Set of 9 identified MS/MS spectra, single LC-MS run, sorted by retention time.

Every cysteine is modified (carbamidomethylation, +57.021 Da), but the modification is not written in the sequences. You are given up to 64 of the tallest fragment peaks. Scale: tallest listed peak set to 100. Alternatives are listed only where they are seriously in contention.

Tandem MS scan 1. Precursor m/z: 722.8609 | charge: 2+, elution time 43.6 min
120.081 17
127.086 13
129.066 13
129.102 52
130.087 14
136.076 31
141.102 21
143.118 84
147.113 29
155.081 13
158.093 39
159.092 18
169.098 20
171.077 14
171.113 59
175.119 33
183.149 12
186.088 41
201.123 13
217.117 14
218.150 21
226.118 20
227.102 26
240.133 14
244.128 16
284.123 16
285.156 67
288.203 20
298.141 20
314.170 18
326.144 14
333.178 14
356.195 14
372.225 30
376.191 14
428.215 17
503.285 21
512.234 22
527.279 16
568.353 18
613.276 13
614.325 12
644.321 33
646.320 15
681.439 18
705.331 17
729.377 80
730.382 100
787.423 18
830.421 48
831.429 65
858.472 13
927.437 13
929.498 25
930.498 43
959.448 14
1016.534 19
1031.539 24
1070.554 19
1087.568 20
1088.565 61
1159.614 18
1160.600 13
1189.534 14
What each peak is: 147.113: y(1) +K | 218.150: y(2) +A | 787.423: y(8) | 858.472: y(9) +A | 929.498: y(10) +A | 1016.534: y(11) +S | 169.098: b(2) +AP | 298.141: b(3) +E | 129.102: y(1)-H2O | 130.087: y(1)-NH3 | 201.123: y(2)-NH3 | 141.102: a(2)
Best candidate: APEMSAAGVADQVAK (90%)
Formula: C60H101N17O22S
Monoisotopic mass: 1443.7028 Da
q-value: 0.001

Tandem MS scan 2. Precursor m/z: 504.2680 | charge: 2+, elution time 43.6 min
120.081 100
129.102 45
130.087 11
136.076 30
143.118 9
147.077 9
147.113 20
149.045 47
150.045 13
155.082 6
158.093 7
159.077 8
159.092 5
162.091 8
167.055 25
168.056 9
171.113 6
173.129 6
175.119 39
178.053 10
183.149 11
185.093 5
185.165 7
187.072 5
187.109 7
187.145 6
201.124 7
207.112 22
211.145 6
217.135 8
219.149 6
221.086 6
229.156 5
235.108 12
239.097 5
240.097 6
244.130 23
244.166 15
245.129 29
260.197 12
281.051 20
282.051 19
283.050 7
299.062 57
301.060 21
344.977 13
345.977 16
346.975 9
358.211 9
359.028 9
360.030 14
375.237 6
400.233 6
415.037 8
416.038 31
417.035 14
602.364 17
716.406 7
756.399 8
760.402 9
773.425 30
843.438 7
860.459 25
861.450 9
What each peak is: 175.119: y(1) +R | 375.237: y(3) +SL | 602.364: y(6) +GGL | 716.406: y(7) +N | 773.425: y(8) +G | 860.459: y(9) +S | 235.108: b(2) +FS | 158.093: y(1)-NH3 | 358.211: y(3)-NH3 | 756.399: y(8)-NH3 | 843.438: y(9)-NH3 | 207.112: a(2) | 120.081: imm. F
Best candidate: FSGNGGLSLR (99%)
Formula: C43H70N14O14
Monoisotopic mass: 1006.5196 Da
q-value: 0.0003

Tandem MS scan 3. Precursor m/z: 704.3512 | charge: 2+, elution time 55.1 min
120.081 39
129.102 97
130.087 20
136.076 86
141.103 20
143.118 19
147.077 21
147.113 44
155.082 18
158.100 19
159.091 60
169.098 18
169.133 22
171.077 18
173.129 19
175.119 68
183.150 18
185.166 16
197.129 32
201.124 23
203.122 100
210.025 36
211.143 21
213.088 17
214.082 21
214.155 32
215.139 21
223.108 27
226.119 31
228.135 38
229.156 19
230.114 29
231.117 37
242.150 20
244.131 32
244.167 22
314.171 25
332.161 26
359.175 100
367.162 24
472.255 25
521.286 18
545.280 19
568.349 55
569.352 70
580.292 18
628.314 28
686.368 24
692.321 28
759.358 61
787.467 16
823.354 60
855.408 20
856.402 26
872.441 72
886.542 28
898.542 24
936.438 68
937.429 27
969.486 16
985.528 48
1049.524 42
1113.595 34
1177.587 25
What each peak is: 175.119: y(1) +R | 545.280: y(4) +QQN | 692.321: y(5) +M[Oxidation] | 823.354: y(6) +M | 936.438: y(7) +L | 1049.524: y(8) +I | 1177.587: y(9) +Q | 231.117: b(2) +MV | 359.175: b(3) +Q | 472.255: b(4) +I | 628.314: y(5)-CH4SO | 759.358: y(6)-CH4SO | 872.441: y(7)-CH4SO | 985.528: y(8)-CH4SO | 203.122: a(2)
Best candidate: MVQILMM[Oxidation]QQNR (95%)
Formula: C57H102N18O17S3
Monoisotopic mass: 1406.6832 Da
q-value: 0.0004

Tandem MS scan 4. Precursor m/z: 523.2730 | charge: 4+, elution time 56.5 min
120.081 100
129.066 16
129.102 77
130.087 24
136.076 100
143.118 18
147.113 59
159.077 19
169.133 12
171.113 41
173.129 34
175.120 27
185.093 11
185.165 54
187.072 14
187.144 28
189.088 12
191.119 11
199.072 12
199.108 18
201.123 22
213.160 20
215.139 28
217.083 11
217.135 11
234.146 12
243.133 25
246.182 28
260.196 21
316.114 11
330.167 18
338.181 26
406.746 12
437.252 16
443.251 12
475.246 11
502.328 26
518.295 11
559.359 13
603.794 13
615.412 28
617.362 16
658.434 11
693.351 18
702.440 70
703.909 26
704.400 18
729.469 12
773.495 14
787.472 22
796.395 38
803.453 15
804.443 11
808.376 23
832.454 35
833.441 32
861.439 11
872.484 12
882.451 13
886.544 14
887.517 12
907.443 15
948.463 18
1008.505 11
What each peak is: 175.120: y(1) +R | 338.181: y(2) +Y | 475.246: y(3) +H | 693.351: y(5) +FA | 808.376: y(6) +D | 907.443: y(7) +V | 1008.505: y(8) +T | 603.794: y(10) 2+ +PT | 330.167: internal LSE | 120.081: imm. F | 136.076: imm. Y
Best candidate: KVQALSEQPTTVDFAHYR (90%)
Formula: C93H144N26O29
Monoisotopic mass: 2089.0593 Da
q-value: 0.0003

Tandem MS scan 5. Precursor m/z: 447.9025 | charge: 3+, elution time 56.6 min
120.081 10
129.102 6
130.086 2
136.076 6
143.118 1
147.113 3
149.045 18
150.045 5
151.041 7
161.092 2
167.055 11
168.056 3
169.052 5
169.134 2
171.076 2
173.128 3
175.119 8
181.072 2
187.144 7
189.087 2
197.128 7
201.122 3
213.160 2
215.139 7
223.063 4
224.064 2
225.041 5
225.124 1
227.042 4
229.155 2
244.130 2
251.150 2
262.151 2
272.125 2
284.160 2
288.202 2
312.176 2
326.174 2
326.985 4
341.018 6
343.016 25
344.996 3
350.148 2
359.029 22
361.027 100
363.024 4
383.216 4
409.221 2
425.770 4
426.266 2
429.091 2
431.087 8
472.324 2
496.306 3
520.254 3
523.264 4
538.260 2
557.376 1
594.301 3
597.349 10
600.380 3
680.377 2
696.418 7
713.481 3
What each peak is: 175.119: y(1) +R | 262.151: y(2) +S | 409.221: y(3) +F | 523.264: y(4) +N | 594.301: y(5) +A | 538.260: b(5) | 350.148: b(3)-H2O | 520.254: b(5)-H2O | 120.081: imm. F
Best candidate: ETHLGPLANFSR (90%)
Formula: C59H92N18O18
Monoisotopic mass: 1340.6837 Da
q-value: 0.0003

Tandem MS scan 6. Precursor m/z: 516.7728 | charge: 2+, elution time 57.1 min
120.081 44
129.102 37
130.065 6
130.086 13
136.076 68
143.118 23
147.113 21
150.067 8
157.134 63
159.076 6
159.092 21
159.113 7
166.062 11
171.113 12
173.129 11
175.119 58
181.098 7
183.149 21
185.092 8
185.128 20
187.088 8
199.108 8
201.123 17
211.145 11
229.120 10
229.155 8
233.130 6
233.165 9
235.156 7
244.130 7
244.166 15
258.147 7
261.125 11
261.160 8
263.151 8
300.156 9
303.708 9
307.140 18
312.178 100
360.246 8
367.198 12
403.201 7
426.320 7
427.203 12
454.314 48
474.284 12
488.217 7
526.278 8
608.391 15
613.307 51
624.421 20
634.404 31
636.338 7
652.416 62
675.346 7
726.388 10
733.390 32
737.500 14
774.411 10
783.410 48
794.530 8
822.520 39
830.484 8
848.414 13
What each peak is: 147.113: y(1) +K | 636.338: y(5) | 733.390: y(6) +P | 367.198: y(6) 2+ | 848.414: y(7) +D | 185.128: b(2) +AI | 300.156: b(3) +D | 129.102: y(1)-H2O | 130.086: y(1)-NH3 | 229.155: y(2)-NH3 | 157.134: a(2) | 120.081: imm. F
Best candidate: AIDPFDQVK (98%)
Formula: C47H73N11O15
Monoisotopic mass: 1031.5288 Da
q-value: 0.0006

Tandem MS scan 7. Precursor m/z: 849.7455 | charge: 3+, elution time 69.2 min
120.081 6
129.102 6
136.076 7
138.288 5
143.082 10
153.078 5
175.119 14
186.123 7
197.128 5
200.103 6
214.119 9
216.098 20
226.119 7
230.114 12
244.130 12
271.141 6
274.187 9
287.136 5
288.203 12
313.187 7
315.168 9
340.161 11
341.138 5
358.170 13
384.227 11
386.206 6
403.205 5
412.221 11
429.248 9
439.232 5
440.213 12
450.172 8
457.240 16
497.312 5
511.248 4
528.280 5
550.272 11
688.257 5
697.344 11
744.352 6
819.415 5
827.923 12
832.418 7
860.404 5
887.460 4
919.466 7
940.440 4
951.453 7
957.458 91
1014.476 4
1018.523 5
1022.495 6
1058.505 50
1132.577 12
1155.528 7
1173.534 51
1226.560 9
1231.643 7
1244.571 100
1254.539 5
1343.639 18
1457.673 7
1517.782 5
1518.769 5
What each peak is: 175.119: y(1) +R | 274.187: y(2) +V | 951.453: y(8) | 1022.495: y(9) +A | 313.187: b(3) +IAQ | 384.227: b(4) +A | 497.312: b(5) +L | 887.460: y(8)-CH4SO | 1173.534: y(23)-NH3 2+
Best candidate: IAQALPGMEGTDAAAQASSQM[Oxidation]IDVR (90%)
Formula: C104H175N31O39S2
Monoisotopic mass: 2546.2105 Da
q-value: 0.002

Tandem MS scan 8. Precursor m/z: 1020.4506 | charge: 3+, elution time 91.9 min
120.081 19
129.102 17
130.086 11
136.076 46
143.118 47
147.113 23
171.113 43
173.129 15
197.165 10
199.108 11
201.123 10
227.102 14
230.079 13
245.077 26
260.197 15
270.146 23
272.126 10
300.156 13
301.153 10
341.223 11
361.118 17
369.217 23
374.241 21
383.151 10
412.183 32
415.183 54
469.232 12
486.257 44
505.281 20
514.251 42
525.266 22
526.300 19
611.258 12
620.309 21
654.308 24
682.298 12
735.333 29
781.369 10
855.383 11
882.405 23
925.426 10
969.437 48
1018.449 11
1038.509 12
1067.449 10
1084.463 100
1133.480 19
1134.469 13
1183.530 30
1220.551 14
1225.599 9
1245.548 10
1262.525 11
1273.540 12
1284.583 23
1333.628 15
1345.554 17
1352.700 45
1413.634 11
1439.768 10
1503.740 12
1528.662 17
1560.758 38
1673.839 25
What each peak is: 147.113: y(1) +K | 260.197: y(2) +L | 374.241: y(3) +N | 505.281: y(4) +M | 620.309: y(5) +D | 735.333: y(6) +D | 882.405: y(7) +F | 969.437: y(8) +S | 1084.463: y(9) +D | 1183.530: y(10) +V | 1284.583: y(11) +T | 1413.634: y(12) +E | 1528.662: y(13) +D | 1273.540: y(22) 2+ | 171.113: b(2) +GL | 300.156: b(3) +E | 415.183: b(4) +D | 514.251: b(5) +V | 925.426: b(9) | 1038.509: b(10) +I | 129.102: y(1)-H2O | 130.086: y(1)-NH3 | 143.118: a(2) | 486.257: a(5) | 173.129: internal TV-CO | 199.108: internal PE-CO | 201.123: internal TV | 227.102: internal PE | 245.077: internal ED | 361.118: internal DMN | 412.183: internal PEGQ | 525.266: internal PEGQI | 654.308: internal PEGQIE | 120.081: imm. F | 136.076: imm. Y
Best candidate: GLEDVPEGQIESNYDETVDSFDDMNLK (99%)
Formula: C129H195N31O53S
Monoisotopic mass: 3058.3237 Da
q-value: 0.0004

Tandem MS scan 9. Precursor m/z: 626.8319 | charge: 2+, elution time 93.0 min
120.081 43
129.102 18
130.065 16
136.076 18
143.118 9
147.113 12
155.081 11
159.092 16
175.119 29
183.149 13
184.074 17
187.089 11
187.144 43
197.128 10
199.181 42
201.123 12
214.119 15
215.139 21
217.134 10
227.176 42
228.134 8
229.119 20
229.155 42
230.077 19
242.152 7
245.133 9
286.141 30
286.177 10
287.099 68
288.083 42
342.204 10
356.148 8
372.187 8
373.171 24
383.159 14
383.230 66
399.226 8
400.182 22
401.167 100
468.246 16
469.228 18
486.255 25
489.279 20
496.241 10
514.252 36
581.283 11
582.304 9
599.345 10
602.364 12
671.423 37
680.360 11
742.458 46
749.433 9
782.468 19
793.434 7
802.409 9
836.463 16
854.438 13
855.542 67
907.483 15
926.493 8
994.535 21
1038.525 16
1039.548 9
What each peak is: 175.119: y(1) +R | 581.283: y(4) +MQF | 680.360: y(5) +V | 793.434: y(6) +L | 907.483: y(7) +N | 1038.525: y(8) +M | 215.139: b(2) +TL | 197.128: b(2)-H2O | 187.144: a(2) | 120.081: imm. F
Best candidate: TLMNLVMQFR (90%)
Formula: C55H93N15O14S2
Monoisotopic mass: 1251.6468 Da
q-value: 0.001

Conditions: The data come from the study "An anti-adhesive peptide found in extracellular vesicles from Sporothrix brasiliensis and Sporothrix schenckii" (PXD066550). Biological source: Sporothrix sp. Protease used: trypsin. Mass spectrometer: Orbitrap Exploris 480. Fragmentation method: HCD.